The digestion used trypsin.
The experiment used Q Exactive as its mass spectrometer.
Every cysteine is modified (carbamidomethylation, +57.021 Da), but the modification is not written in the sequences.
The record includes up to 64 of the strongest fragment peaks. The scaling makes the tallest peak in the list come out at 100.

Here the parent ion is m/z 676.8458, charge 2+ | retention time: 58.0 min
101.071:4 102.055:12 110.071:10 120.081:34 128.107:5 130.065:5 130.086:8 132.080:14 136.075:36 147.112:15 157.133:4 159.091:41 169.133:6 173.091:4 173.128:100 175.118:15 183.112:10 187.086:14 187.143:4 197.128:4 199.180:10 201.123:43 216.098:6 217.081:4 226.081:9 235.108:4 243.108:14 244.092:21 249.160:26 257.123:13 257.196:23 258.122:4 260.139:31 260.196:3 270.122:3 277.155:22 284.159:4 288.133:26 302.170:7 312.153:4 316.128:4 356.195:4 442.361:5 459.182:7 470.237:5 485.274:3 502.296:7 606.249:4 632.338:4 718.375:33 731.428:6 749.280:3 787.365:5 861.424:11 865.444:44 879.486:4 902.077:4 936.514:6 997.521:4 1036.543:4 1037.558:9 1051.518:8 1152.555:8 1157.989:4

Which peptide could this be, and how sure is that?
SITWFSENQIK
Est. probability: 0.99

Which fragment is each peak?
- a2, 173.128
- y7, 865.444
- b2, 201.123
- immonium W, 159.091
- immonium F, 120.081
- y6, 718.375
- TW-CO internal, 260.139
- TW internal, 288.133
- EN internal, 244.092
- y1, 147.112
- NQ internal, 243.108
- immonium E, 102.055
- b2-H2O, 183.112
- EN-H2O internal, 226.081
- y9, 1152.555
- y8, 1051.518
- y1-NH3, 130.086
- y4, 502.296
- b3, 302.170
- SENQ internal, 459.182
- EN-CO internal, 216.098
- b4-H2O, 470.237
- immonium Q, 101.071
- SE internal, 217.081
- b3-H2O, 284.159
- FS internal, 235.108
- TW-H2O internal, 270.122
- y2, 260.196
- y4-NH3, 485.274

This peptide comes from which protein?
Methyl-accepting chemotaxis protein (HMPREF9195_00042, A0AA87THI4, Treponema medium), residues 47 to 57.

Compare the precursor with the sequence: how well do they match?
The expected m/z is 676.8459, making the error -0.1 ppm.

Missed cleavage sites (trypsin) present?
It has none.